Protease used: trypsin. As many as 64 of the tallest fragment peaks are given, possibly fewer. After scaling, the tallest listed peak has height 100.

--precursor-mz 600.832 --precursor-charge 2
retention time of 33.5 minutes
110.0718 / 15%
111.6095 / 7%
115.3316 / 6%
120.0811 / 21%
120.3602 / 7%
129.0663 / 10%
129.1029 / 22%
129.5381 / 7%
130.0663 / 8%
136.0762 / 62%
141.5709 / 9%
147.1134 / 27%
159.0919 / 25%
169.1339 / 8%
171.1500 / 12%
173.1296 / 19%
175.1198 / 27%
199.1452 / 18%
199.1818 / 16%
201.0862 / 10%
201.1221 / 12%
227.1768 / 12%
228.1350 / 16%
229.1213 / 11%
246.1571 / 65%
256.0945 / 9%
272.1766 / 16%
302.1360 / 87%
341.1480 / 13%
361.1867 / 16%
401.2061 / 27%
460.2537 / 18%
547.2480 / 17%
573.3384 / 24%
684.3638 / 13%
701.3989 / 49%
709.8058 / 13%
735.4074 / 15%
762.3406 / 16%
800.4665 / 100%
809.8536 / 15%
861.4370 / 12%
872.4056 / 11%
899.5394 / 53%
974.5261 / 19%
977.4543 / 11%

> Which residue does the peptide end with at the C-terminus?
Residue: arginine (R).

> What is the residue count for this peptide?
Number of residues: 11.

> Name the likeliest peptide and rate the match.
SDVVVQIVDAR (prob. 99%)

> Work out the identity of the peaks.
internal VV-CO 171.1500, y1 175.1198, internal VV 199.1452, internal VQ 228.1350, y2 246.1571, b3 302.1360, y3 361.1867, b4 401.2061, y4 460.2537, y5 573.3384, y6 701.3989, y7 800.4665, y8 899.5394

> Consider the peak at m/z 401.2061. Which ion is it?
Assignment for m/z 401.2061: b4, i.e. the first 4 residues (SDVV), charge 1+.

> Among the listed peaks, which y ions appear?
y1, y2, y3, y4, y5, y6, y7 and y8.

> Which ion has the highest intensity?
The annotation at m/z 800.4665 is y7, which stands for the last 7 residues (VQIVDAR), charge 1+.